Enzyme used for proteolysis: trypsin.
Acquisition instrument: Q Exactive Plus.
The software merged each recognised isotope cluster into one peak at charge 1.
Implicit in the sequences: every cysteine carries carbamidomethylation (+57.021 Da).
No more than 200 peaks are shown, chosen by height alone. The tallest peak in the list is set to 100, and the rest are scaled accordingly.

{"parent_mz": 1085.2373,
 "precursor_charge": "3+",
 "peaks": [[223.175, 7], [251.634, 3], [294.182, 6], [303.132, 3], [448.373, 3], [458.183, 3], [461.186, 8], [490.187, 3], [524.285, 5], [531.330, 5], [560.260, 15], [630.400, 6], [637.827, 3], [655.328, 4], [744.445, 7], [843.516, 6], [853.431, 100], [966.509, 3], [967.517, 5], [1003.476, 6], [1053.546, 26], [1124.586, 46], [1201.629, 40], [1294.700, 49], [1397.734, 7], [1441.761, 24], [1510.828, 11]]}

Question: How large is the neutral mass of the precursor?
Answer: 3252.690 Da, where the mass equals 3 times (m/z − 1.00728).

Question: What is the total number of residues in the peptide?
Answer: 30 residues.

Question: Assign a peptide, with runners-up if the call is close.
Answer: VVFGKVNVDENPVISNTFGIASIPTMMVFK (almost certain)

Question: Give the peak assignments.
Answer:
294.18,y2
303.13,int(SNT)
524.29,y4
531.33,b5
560.26,int(PTMMV)
630.40,b6
655.33,y5
744.45,b7
843.52,b8
853.43,y7
966.51,y8
1053.55,y9
1124.59,y10
1201.63,b11
1294.70,y12
1397.73,b13
1441.76,y13
1510.83,b14

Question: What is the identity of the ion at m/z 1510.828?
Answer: mz=1510.828; ion=b14; description=the first 14 residues (VVFGKVNVDENPVI), charge 1+

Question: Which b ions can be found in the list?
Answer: b5, b6, b7, b8, b11, b13 and b14.